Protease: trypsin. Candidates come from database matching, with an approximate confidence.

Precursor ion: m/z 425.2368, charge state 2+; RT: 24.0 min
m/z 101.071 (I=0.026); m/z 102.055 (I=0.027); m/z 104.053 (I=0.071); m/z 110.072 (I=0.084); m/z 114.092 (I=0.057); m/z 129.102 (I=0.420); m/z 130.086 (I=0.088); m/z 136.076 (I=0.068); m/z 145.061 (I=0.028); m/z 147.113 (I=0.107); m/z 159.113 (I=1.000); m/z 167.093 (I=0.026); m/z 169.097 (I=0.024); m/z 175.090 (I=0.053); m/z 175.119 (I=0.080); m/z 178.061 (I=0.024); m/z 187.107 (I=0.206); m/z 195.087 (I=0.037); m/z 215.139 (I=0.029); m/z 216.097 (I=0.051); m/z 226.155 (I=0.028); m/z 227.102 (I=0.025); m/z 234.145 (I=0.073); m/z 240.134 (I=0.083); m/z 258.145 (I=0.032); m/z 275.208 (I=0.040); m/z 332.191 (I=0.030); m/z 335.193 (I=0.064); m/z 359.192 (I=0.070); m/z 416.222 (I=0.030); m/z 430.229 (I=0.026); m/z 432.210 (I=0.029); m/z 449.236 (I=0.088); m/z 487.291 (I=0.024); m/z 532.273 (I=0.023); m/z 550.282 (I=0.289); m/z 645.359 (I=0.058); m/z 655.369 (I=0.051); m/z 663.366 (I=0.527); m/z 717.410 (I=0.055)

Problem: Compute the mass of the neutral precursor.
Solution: Multiplying (m/z − 1.00728) by 2 gives a neutral mass of 848.459 Da.

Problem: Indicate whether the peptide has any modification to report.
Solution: None to report.

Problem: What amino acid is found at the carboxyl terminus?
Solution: Residue: lysine (K).

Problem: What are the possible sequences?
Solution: SVITNTSK
Chance of being right: 99%

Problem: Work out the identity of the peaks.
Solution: 129.102 is y(1)-H2O; 130.086 is y(1)-NH3; 147.113 is y(1); 159.113 is a(2); 169.097 is b(2)-H2O; 187.107 is b(2); 215.139 is int. IT; 216.097 is int. TN; 234.145 is y(2); 335.193 is y(3); 430.229 is int. ITNT; 432.210 is y(4)-NH3; 449.236 is y(4); 532.273 is y(5)-H2O; 550.282 is y(5); 645.359 is y(6)-H2O; 663.366 is y(6)

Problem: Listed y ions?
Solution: y1, y2, y3, y4, y5 and y6.

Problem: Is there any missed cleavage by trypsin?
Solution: The peptide contains none.

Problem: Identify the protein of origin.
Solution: Dimethylaniline monooxygenase [N-oxide-forming] 2 (Fmo2, Q8K2I3), residues 57 to 64.